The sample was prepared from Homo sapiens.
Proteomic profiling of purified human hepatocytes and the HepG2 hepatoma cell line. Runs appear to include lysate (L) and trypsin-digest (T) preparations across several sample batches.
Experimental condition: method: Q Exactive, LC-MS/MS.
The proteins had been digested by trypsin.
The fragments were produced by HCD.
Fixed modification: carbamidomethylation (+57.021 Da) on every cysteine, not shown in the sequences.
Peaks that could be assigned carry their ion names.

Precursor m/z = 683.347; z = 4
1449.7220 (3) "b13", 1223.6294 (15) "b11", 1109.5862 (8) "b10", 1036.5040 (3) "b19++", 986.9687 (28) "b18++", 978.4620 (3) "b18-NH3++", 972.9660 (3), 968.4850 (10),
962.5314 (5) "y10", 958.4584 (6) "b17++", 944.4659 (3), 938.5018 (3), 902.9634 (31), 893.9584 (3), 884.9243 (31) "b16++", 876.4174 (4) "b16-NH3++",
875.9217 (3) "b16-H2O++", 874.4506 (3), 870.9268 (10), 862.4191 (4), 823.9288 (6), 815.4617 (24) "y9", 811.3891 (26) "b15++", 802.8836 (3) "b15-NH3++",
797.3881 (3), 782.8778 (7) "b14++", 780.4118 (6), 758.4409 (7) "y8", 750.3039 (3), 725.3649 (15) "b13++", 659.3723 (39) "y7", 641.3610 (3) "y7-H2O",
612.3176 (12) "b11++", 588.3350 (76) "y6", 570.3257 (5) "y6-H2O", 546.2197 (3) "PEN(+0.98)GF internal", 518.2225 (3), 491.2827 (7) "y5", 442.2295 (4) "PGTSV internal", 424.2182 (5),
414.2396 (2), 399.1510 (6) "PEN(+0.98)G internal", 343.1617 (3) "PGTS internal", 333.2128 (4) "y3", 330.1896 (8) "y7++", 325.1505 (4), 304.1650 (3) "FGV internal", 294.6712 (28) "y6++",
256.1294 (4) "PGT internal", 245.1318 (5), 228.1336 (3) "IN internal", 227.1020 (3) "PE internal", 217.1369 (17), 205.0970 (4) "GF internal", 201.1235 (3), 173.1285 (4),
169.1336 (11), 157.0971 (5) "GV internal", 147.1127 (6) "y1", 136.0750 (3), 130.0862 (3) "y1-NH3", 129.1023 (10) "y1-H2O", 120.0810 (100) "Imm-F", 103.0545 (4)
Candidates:
#1 FDAQGHLRAINPEN(+0.98)GFFGVAPGTSVK: 99%
Formula: C123H184N34O37
Cleavages seen: 13 of 25
Protein's organism: Homo sapiens
Neutral mass: 2729.359 Da
Order not fixed by the main ion series: F1-I10, P12-E13, G22-T23, S24-V25